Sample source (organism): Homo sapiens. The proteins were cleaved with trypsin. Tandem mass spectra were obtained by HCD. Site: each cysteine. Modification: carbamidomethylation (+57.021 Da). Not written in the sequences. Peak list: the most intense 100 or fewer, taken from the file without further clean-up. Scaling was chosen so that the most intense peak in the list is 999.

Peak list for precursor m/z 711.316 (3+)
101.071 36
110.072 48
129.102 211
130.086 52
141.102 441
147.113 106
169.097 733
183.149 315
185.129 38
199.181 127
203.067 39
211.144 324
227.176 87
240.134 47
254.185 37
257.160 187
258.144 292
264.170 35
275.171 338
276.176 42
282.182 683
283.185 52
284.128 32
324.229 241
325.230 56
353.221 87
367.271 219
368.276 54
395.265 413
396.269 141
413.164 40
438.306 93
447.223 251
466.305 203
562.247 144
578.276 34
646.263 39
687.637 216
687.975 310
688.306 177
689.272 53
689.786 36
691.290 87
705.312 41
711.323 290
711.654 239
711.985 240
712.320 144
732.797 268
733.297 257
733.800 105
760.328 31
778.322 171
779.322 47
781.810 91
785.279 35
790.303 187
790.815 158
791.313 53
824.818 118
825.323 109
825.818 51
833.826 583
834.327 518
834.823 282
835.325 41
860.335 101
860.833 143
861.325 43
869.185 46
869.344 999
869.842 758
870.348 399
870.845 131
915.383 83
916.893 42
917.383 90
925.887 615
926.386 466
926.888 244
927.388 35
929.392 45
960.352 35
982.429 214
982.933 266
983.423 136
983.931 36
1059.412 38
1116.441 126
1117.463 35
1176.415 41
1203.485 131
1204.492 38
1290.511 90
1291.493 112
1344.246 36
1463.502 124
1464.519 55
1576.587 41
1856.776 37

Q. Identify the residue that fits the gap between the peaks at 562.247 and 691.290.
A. Measured gap 129.043 versus residue mass 129.043: a match to glutamate (E).

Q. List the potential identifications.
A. APLLASDSSSSGGSHSEDGDQK
Estimated confidence: 0.99
Other possibilities: none in contention

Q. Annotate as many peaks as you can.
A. 101.07 is immonium Q, 110.07 is immonium H, 129.10 is y_1-H2O, 130.09 is y_1-NH3, 141.10 is a_2, 147.11 is y_1, 169.10 is b_2, 183.15 is int(PL-CO), 185.13 is int(LA), 199.18 is int(LL-CO), 203.07 is int(SD), 211.14 is int(PL), 227.18 is int(LL), 254.19 is a_3, 257.16 is y_2-H2O, 258.14 is y_2-NH3, 264.17 is b_3-H2O, 275.17 is y_2, 276.18 is y_2+i, 282.18 is b_3, 283.19 is b_3+i, 324.23 is int(PLL), 325.23 is int(PLL)+i, 367.27 is a_4, 368.28 is a_4+i, 395.27 is b_4, 396.27 is b_4+i, 438.31 is a_5, 447.22 is y_4, 466.31 is b_5, 562.25 is y_5, 687.64 is y_21^3, 687.98 is y_21^3+i, 688.31 is y_21^3+2i, 691.29 is y_6, 705.31 is precursor-H2O^3, 711.32 is precursor^3, 711.65 is precursor^3+i, 711.99 is precursor^3+2i, 712.32 is precursor^3+3i, 732.80 is y_15^2, 733.30 is y_15^2+i, 733.80 is y_15^2+2i, 778.32 is y_7, 779.32 is y_7+i, 790.30 is y_16^2, 824.82 is y_17-H2O^2, 825.32 is y_17-H2O^2+i, 825.82 is y_17-H2O^2+2i, 833.83 is y_17^2, 834.33 is y_17^2+i, 834.82 is y_17^2+2i, 835.33 is y_17^2+3i, 860.34 is y_18-H2O^2, 860.83 is y_18-NH3^2, 869.34 is y_18^2, 869.84 is y_18^2+i, 870.35 is y_18^2+2i, 870.85 is y_18^2+3i, 915.38 is y_8, 917.38 is y_19-NH3^2, 925.89 is y_19^2, 926.39 is y_19^2+i, 926.89 is y_19^2+2i, 927.39 is y_19^2+3i, 929.39 is b_20^2, 982.43 is y_20^2, 982.93 is y_20^2+i, 1203.49 is y_12, 1204.49 is y_12+i, 1290.51 is y_13